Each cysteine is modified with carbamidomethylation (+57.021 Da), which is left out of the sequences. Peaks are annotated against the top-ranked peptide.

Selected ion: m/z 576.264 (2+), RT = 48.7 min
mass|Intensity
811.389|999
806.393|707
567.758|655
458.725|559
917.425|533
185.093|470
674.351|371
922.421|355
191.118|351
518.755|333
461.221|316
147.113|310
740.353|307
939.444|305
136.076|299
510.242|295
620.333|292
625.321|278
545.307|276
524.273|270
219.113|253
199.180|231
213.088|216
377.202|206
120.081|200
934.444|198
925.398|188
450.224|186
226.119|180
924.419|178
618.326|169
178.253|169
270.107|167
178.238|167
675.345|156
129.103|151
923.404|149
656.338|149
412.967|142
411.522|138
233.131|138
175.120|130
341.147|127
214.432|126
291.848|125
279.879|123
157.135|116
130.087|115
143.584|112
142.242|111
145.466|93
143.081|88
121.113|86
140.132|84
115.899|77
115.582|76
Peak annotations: 120.081 (immonium F) | 129.103 (y(1)-H2O) | 130.087 (y(1)-NH3) | 147.113 (y(1)) | 185.093 (a(2)) | 213.088 (b(2)) | 226.119 (int(PQ)) | 341.147 (b(3)) | 377.202 (y(3)) | 461.221 (y(8)-H2O++) | 510.242 (y(9)-NH3++) | 518.755 (y(9)++) | 524.273 (y(4)) | 567.758 (prec-NH3++) | 625.321 (y(5)) | 740.353 (y(6)) | 811.389 (y(7)) | 922.421 (y(8)-NH3) | 939.444 (y(8))
Top candidate: DPQADTFTEK - confident
Modifications: none | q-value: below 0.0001 | Source protein: Vacuolar protein sorting-associated protein 13 (vps-13a, Q94010) | Residues: 130-139 | Precursor neutral mass: 1150.513 Da

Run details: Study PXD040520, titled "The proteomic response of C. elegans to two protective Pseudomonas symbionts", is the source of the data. Organism: Caenorhabditis elegans. The sample: material: whole body; genotype: wild type; treatment: Escherichia coli OP50 (control); time: 12 h post L4 (young adult); medium: peptone-free medium plates. Proteolysis was carried out with trypsin. Peptides were fragmented with HCD and the spectra were recorded on Orbitrap Fusion Lumos.